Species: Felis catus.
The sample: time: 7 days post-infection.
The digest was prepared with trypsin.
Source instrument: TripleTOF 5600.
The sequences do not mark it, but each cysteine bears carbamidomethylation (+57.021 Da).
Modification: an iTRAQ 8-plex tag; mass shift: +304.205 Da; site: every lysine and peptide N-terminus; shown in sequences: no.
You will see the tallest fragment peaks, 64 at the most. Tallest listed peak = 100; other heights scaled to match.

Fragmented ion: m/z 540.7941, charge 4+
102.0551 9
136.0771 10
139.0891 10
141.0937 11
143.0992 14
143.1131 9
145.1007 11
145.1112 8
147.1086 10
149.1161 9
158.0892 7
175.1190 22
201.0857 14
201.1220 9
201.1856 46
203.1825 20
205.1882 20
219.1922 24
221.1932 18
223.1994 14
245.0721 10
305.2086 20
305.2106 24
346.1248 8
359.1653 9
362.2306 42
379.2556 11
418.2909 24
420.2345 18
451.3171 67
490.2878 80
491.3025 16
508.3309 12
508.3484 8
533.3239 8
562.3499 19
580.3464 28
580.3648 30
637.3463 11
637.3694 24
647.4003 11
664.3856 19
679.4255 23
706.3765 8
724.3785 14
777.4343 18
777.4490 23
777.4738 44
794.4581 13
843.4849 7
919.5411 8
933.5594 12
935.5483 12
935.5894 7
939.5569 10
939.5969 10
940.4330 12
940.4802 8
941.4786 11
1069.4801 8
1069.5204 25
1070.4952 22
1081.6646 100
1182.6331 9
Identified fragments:
m/z 451.32: y1 +K
m/z 580.36: y2 +E
m/z 679.43: y3 +V
m/z 362.23: b1 +G
m/z 490.29: b2 +Q
m/z 637.37: b3 +F
m/z 940.48: b6 +STD
m/z 1069.52: b7 +E
m/z 562.35: y2-H2O
m/z 706.38: b4-H2O
m/z 346.12: int. TDE
m/z 102.06: E immonium
m/z 305.21: cleaved tag
Peptide candidates:
* GQFSTDELVAEVEK, near certain, 99%
Calculated mass: 2159.1571 Da
Precursor mass error: -4.6 ppm
Share of listed intensity explained: 31%
Cleavages seen: 8 of 13
Measured neutral mass: 2159.147 Da
Residues whose order the peaks leave open: S4-D6, L8-E11